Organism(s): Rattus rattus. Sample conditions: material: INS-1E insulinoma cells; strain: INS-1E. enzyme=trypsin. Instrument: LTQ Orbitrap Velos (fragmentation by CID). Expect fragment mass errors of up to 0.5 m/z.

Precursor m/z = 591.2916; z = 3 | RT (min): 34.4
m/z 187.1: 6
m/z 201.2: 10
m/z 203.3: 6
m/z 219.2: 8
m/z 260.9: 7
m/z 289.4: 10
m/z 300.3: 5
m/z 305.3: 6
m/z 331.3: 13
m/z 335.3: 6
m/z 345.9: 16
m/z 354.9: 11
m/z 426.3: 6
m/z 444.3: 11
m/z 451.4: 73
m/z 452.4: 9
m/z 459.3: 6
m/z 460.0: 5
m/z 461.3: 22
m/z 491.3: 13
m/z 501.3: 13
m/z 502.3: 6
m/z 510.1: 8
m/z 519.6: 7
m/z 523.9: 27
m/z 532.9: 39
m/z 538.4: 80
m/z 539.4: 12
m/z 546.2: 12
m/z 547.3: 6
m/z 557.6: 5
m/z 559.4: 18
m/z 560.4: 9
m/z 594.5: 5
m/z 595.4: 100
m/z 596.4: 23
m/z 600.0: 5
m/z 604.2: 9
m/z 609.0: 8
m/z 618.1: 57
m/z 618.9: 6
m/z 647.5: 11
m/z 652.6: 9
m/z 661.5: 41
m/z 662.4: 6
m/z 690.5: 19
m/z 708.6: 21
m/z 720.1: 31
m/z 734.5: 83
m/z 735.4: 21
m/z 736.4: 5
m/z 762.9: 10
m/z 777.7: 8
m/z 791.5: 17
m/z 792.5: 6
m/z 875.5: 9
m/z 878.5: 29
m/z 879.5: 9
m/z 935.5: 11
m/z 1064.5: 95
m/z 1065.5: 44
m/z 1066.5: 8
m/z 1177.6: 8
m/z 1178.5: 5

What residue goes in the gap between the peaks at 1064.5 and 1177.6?
The difference is 113.1, which corresponds to leucine or isoleucine (L/I), residue mass 113.1.

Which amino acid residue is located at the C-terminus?
The residue is lysine (K).

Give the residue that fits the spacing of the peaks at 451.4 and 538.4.
For a gap of 87.0, the match is serine (S), with residue mass 87.0.

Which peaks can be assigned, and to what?
y1 +K(itraq8)	451.4
y2 +S	538.4
y3 +G	595.4
y4 +L	708.6
y4²⁺	354.9
y7²⁺ +SGE	491.3
y9²⁺ +C(cam)G	600.0
b2 +(ac)-M(ox)D	305.3
b3 +R	461.3
b6 +LC(cam)G	791.5
b7 +S	878.5
b8 +G	935.5
b9 +E	1064.5
b9²⁺	532.9
b10 +L	1177.6
b11²⁺ +G	618.1
b12²⁺ +S	661.5
y4-H2O	690.5
y10-H2O²⁺	647.5
b3-NH3	444.3
b8-H2O²⁺	459.3
b9-H2O²⁺	523.9
b11-H2O²⁺	609.0
b12-H2O²⁺	652.6
y11²⁺ or b5	734.5
y1 M+1	452.4
y2 M+1	539.4
y3 M+1	596.4
b6 M+1	792.5
b7 M+1	879.5
b9 M+1	1065.5
b10 M+1	1178.5

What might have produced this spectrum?
1) (ac)-M(ox)DRLC(cam)GSGELGSK(itraq8) - very high, 99%